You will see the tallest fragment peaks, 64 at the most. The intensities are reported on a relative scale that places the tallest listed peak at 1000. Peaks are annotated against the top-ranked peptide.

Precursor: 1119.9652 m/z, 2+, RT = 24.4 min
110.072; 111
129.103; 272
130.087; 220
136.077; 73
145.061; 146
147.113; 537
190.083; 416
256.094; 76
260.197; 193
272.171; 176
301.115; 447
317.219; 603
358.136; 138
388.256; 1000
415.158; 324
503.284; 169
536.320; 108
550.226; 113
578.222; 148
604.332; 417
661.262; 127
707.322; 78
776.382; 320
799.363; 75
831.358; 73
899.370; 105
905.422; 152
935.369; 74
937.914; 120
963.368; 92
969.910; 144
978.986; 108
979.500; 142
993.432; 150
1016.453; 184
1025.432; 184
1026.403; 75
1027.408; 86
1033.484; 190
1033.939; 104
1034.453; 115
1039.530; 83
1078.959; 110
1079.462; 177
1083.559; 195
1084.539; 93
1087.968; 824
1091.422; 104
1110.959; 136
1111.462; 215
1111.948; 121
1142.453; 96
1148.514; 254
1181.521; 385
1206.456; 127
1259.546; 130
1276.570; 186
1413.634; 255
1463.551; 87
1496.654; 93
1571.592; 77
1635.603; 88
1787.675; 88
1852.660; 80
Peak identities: y1 147.113 | y2 260.197 | y3 317.219 | y4 388.256 | y5 503.284 | y6 604.332 | y8 776.382 | y9 905.422 | y10 1033.484 | y11 1148.514 | y12 1276.570 | y13 1413.634 | y13(2+) 707.322 | y15(2+) 831.358 | y18(2+) 969.910 | y19(2+) 1033.939 | b2 301.115 | b3 358.136 | b4 415.158 | b5 578.222 | b8 963.368 | b9 1091.422 | b10 1206.456 | b12 1463.551 | b14 1635.603 | y1-H2O 129.103 | y1-NH3 130.087 | y10-NH3 1016.453 | y12-NH3 1259.546 | y15-CH4SO(2+) 799.363 | y18-CH4SO(2+) 937.914 | y19-NH3(2+) 1025.432 | b6-H2O 661.262 | b8-CH4SO 899.370 | b10-CH4SO 1142.453 | b16-CH4SO 1787.675 | a1 145.061 | a5 550.226 | a8 935.369 | p-CH4SO(2+) 1087.968 | p-H2O(2+) 1110.959 | p-NH3(2+) 1111.462 | imm(H) 110.072 | imm(Y) 136.077
Potential peptides: {"(cam)-DQGGYTM(ox)HQDQEGDTDAGLK": "80%", "D(cam)QGGYTM(ox)HQDQEGDTDAGLK": "10%"}
Localization is not certain.
From protein: Microtubule-associated protein tau (MAPT, P10636)
Organism: Homo sapiens
Observed mass: 2237.916 Da

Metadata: The analysed material came from Homo sapiens. The sample: material: recombinant tau 0N4R protein; genotype: wild type tau; treatment: PKA then GSK-3beta phosphorylation. The digestion used trypsin. The measurements were made on Q Exactive.